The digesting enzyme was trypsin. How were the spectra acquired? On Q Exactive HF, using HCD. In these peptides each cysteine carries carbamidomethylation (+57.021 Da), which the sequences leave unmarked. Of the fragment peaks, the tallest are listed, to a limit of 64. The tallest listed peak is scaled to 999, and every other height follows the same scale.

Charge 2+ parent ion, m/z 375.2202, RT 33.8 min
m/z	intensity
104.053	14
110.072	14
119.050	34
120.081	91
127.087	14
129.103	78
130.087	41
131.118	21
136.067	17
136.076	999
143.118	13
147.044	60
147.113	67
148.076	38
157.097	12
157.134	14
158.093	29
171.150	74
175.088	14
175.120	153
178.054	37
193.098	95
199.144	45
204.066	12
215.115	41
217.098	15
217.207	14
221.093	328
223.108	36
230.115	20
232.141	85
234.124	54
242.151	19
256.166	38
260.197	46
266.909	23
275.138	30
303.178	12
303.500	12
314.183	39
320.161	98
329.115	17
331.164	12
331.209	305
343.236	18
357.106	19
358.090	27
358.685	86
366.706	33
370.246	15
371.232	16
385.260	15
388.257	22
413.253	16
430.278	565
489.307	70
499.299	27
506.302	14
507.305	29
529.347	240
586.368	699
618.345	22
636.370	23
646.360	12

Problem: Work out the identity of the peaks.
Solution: {"int(GV-28)": 129.103, "Y immonium": 136.076, "int(GV)": 157.097, "y1-17": 158.093, "int(VV-28)": 171.150, "y1": 175.120, "a2": 193.098, "int(VV)": 199.144, "y2-17": 215.115, "b2": 221.093, "y2": 232.141, "int(GVV)": 256.166, "y3-17": 314.183, "b3": 320.161, "y3": 331.209, "parent-17^2": 366.706, "y4-17": 413.253, "y4": 430.278, "y5": 529.347, "y6": 586.368}

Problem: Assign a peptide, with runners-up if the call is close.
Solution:
#1 YGVVVGR (prob. 0.99)

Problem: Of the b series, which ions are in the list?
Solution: b2 and b3.

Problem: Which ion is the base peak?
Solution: At m/z 136.076: Y immonium, corresponding to the immonium ion of tyrosine.

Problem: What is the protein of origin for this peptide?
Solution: 6,7-dimethyl-8-ribityllumazine synthase (ribE, A0ABT6THV8, Cohnella hashimotonis), residues 16 to 22.